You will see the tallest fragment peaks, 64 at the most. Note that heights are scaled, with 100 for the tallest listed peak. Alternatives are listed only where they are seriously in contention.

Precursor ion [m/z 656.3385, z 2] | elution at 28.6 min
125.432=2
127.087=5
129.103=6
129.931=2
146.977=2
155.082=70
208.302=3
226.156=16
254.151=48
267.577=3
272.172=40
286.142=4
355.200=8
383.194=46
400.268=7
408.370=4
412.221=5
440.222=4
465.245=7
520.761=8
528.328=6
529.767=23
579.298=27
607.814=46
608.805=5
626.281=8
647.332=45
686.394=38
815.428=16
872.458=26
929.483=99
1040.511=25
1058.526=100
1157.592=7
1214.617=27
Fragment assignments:
272.17: y2
400.27: y3
528.33: y4
686.39: y6
872.46: y8
929.48: y9
465.25: y9²⁺
1058.53: y10
529.77: y10²⁺
1157.59: y11
579.30: y11²⁺
1214.62: y12
607.81: y12²⁺
155.08: b2
254.15: b3
383.19: b4
626.28: b7
1040.51: b11
520.76: b11²⁺
127.09: a2
226.16: a3
355.20: a4
647.33: prec-H2O²⁺
286.14: GVE internal
Proposed peptides:
* PGVEGGEGTQKPR: high, 99%
PTMs: none
Formula: C54H90N18O20
Monoisotopic mass: 1310.6579 Da
Intensity explained: 93%
Source protein: Proline-rich transmembrane protein 2 (PRRT2, Q7Z6L0)
Protein's organism: Homo sapiens
Neutral mass: 1310.662 Da

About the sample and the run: Species sampled: Homo sapiens. Fragmented by HCD.